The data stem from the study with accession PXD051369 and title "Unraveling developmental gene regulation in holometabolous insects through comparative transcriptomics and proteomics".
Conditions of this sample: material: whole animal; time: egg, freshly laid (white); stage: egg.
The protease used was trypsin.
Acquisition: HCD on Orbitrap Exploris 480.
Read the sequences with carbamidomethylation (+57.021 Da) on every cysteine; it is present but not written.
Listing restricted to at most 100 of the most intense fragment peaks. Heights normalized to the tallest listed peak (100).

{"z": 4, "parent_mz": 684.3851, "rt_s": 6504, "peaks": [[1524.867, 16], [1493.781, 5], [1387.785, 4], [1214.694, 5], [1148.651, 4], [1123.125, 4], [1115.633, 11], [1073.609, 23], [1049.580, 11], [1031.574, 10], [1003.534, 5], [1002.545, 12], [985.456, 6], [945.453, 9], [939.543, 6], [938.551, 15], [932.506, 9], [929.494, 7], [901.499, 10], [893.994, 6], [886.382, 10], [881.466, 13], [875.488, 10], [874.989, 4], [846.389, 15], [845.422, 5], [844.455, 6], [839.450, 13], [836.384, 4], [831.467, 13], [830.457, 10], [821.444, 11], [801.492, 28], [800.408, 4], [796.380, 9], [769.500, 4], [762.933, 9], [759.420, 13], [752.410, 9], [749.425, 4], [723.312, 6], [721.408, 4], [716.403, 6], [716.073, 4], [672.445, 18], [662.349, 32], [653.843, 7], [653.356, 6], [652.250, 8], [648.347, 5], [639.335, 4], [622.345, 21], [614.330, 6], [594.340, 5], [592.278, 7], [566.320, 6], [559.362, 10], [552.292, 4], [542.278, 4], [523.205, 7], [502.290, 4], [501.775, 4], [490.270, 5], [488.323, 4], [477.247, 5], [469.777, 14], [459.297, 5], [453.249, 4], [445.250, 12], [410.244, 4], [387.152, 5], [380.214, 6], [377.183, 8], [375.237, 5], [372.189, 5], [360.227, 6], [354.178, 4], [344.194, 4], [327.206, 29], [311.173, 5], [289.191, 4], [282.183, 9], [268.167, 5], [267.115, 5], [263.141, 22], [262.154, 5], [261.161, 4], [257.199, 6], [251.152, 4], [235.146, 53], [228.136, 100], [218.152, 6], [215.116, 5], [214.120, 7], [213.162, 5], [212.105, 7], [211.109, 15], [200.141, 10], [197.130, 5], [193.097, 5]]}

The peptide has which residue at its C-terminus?
Lysine, symbol K.

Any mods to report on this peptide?
Negative.

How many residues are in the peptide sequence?
Its length is 27 residues.

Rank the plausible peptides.
LNVYVGGGSLIHPNVVLTAAHYVAAAK [99%]

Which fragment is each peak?
y2 +AK 218.152, y3 +A 289.191, y4 +A 360.227, y5 +V 459.297, y7 +HY 759.420, y7²⁺ 380.214, y8 +A 830.457, y9 +A 901.499, y10 +T 1002.545, y10²⁺ 501.775, y11 +L 1115.633, y12 +V 1214.694, y15 +PNV 1524.867, y15²⁺ 762.933, y16²⁺ +H 831.467, y22³⁺ 716.073, y23²⁺ +V 1123.125, b2 +LN 228.136, b3 +V 327.206, b4 +Y 490.270, b11 1073.609, b2-NH3 211.109, b15-NH3²⁺ 752.410, a2 200.141, internal VGG 214.120, internal PNV 311.173, internal NVY 377.183, internal PNVV 410.244, y22³⁺ M+1 716.403

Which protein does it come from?
Phenoloxidase-activating factor 2 (SPH1, Q8I9N4), residues 188 to 214.

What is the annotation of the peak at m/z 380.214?
You are looking at y7²⁺ at m/z 380.214, which corresponds to the last 7 residues (HYVAAAK), charge 2+.

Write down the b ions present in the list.
b2, b3, b4 and b11.